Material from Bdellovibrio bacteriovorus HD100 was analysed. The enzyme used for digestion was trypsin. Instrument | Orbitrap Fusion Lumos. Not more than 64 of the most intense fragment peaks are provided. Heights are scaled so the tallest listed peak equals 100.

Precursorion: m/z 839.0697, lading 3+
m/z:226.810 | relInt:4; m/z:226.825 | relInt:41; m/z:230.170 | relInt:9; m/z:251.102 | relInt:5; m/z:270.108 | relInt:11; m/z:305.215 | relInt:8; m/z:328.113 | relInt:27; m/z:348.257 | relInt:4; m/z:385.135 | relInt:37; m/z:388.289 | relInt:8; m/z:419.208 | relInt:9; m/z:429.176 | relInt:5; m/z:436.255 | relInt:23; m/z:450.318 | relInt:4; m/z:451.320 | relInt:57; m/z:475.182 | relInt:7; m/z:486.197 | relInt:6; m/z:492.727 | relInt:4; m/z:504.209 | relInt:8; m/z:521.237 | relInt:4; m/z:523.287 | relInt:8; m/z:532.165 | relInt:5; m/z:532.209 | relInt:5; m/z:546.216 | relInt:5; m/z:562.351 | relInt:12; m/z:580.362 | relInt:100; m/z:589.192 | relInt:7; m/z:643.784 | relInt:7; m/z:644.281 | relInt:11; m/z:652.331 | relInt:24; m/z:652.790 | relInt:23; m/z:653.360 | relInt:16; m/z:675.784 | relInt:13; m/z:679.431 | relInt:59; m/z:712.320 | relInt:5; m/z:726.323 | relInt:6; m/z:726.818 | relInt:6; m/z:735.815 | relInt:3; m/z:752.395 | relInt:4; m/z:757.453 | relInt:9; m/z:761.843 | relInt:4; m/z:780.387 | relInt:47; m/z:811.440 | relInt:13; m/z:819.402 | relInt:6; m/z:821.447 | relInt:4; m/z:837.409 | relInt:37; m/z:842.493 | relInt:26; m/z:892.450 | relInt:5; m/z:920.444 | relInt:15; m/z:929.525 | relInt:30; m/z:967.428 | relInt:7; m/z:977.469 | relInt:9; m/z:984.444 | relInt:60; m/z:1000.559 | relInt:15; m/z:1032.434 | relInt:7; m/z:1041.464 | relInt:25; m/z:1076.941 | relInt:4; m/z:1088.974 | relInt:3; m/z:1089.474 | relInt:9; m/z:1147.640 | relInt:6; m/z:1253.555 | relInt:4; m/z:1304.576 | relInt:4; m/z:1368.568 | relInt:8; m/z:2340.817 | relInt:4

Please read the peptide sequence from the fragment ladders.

From precursor m/z 839.0697 and charge 3+, the neutral mass comes to 2514.187 Da.

We read the y series from the C-terminus, starting from water plus a proton (19.018):
y1 451.320: +432.302 = K(+304.21)
y2 580.362: +129.042 = E
y3 679.431: +99.069 = V
y4 842.493: +163.062 = Y
y5 929.525: +87.032 = S
y6 1000.559: +71.034 = A
y7 1147.640: +147.081 = F
Beyond the last y ion, up to the whole peptide (MH+): 1367.55 = unidentified residues

b series, reading in from the N-terminus, initial value a proton (1.007):
b1 436.255: +435.248 = M with the terminal +304.21
b2 523.287: +87.032 = S
b3 652.331: +129.044 = E
b4 780.387: +128.056 = Q
b5 837.409: +57.022 = G
b6 984.444: +147.035 = M(+15.99)
b7 1041.464: +57.020 = G
b9 1253.555: +212.091 = a gap consistent with D + P
b10 1368.568: +115.013 = D

From these steps alone: (tmtpro)-MSEQGM(ox)G[gap 212.091]DFASYVEK(tmtpro).

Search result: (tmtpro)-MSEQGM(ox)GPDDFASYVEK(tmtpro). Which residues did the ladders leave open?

- PD: calculated 212.080, observed 212.091
Its calculated mass is 2514.190 Da, and the precursor gives 2514.187.

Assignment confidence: almost certain
What each peak is: 580.362 = y2 | 984.444 = b6 | 679.431 = y3 | 451.320 = y1 | 780.387 = b4 | 837.409 = b5 | 385.135 = int(GPDD) | 929.525 = y5 | 328.113 = int(PDD) | 842.493 = y4 | 1041.464 = b7 | 652.331 = b3 | 436.255 = b1 | 920.444 = b6-CH4SO | 1000.559 = y6 | 562.351 = y2-H2O | 270.108 = int(GPD) | 977.469 = b7-CH4SO | 1368.568 = b10 | 305.215 = tag ion | 523.287 = b2 | 475.182 = int(PDDF) | 819.402 = b5-H2O | 1147.640 = y7 | 546.216 = int(PDDFA) | 251.102 = int(SY) | 1304.576 = b10-CH4SO | 1253.555 = b9 | 752.395 = a4